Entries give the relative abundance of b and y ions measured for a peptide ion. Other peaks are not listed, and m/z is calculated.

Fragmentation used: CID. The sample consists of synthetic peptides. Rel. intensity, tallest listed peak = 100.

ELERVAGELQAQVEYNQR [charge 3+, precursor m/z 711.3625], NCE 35
209.114 1 y3^2
243.134 7 b2
303.178 9 y2
314.177 1 b5^2
355.167 2 y5^2
372.177 1 b3
378.206 1 b7^2
404.701 6 y6^2
417.220 31 y3
468.730 12 y7^2
499.269 14 b9^2
504.249 12 y8^2
528.278 4 b4
563.299 47 b10^2
568.278 14 y9^2
580.284 83 y4
598.817 68 b11^2
624.820 35 y10^2
627.346 18 b5
662.846 100 b12^2
689.341 21 y11^2
698.383 32 b6
712.381 1 b13^2
753.371 5 y13^2
755.405 7 b7
776.902 71 b14^2
802.905 5 y14^2
808.395 64 y6
858.434 56 b15^2
880.956 5 y15^2
884.447 35 b8
936.453 46 y7
945.477 10 y16^2
979.484 29 b17^2
997.531 21 b9
1002.019 6 y17^2
1007.490 30 y8
1125.590 19 b10
1135.549 7 y9
1196.627 8 b11
1248.633 1 y10
1324.686 5 b12
1377.676 1 y11
1423.754 1 b13
1505.734 1 y13
1552.797 1 b14

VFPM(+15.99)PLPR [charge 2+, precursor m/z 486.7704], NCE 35
175.119 1 y1
247.144 5 b2
272.172 1 y2
315.176 1 y5^2
344.197 1 b3
363.702 100 y6^2
385.256 1 y3
437.236 1 y7^2
482.309 2 y4
491.232 1 b4
588.285 1 b5
629.344 1 y5
701.369 1 b6
726.397 15 y6
798.422 1 b7
873.465 1 y7

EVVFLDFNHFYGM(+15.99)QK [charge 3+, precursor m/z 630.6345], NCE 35
229.118 2 b2
240.118 1 y4^2
275.171 1 y2
321.649 1 y5^2
328.187 1 b3
395.184 1 y6^2
422.207 1 y3
463.713 2 y7^2
475.255 1 b4
479.228 3 y4
520.735 2 y8^2
588.339 1 b5
594.269 18 y9^2
642.292 1 y5
651.782 100 y10^2
703.366 1 b6
706.338 1 b11^2
708.324 84 y11^2
781.858 85 y12^2
789.360 1 y6
808.366 1 b13^2
831.393 37 y13^2
850.435 1 b7
872.395 1 b14^2
880.927 1 y14^2
964.477 1 b8
1101.536 1 b9
1187.530 1 y9
1248.605 1 b10

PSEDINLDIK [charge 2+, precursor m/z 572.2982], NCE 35
185.092 5 b2
260.197 56 y2
314.135 3 b3
358.221 1 y6^2
375.224 5 y3
429.162 15 b4
480.256 1 y8^2
488.308 4 y4
523.772 3 y9^2
542.246 10 b5
602.351 17 y5
656.289 5 b6
715.435 19 y6
769.373 5 b7
830.462 21 y7
884.400 100 b8
959.504 34 y8
997.484 10 b9
1046.536 29 y9

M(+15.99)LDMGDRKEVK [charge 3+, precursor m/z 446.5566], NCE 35
147.113 3 y1
188.116 1 y3^2
246.181 32 y2
252.163 1 y4^2
261.127 14 b2
330.214 12 y5^2
375.224 1 y3
376.154 12 b3
387.727 1 y6^2
416.238 31 y7^2
418.175 2 b7^2
481.758 32 y8^2
482.223 21 b8^2
503.319 1 y4
507.194 3 b4
539.271 100 y9^2
546.744 41 b9^2
564.216 3 b5
595.814 46 y10^2
596.278 46 b10^2
659.420 1 y5
679.243 3 b6
774.447 1 y6
831.468 1 y7
835.344 1 b7
962.509 1 y8
963.439 1 b8

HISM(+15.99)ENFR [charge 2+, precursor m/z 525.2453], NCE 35
175.119 1 y1
251.150 37 b2
322.187 1 y2
338.182 1 b3
356.658 1 y5^2
400.174 1 y6^2
436.230 3 y3
438.189 1 b7^2
456.716 3 y7^2
485.218 1 b4
565.273 1 y4
614.260 2 b5
712.308 3 y5
728.303 1 b6
799.340 100 y6
875.372 1 b7
912.424 15 y7

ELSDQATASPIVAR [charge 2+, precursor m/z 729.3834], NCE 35
243.134 1 b2
246.156 9 y2
330.166 1 b3
345.224 8 y3
357.219 1 y7^2
407.743 1 y8^2
443.261 1 y9^2
445.193 4 b4
458.309 2 y4
507.291 2 y10^2
555.361 80 y5
564.804 1 y11^2
573.251 9 b5
608.320 9 y12^2
642.393 100 y6
644.289 20 b6
664.862 1 y13^2
713.430 61 y7
745.336 6 b7
814.478 85 y8
816.373 26 b8
885.515 66 y9
903.405 17 b9
1000.458 1 b10
1013.574 11 y10
1113.542 4 b11
1128.601 6 y11
1212.611 6 b12
1215.633 8 y12
1283.648 2 b13
1328.717 1 y13

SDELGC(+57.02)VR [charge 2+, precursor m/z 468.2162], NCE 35
175.119 8 y1
203.066 16 b2
246.123 1 y4^2
274.187 7 y2
332.109 28 b3
367.187 8 y6^2
424.700 2 y7^2
434.218 10 y3
445.193 45 b4
491.239 100 y4
502.214 4 b5
604.324 35 y5
662.245 3 b6
733.366 24 y6
761.313 5 b7
848.393 1 y7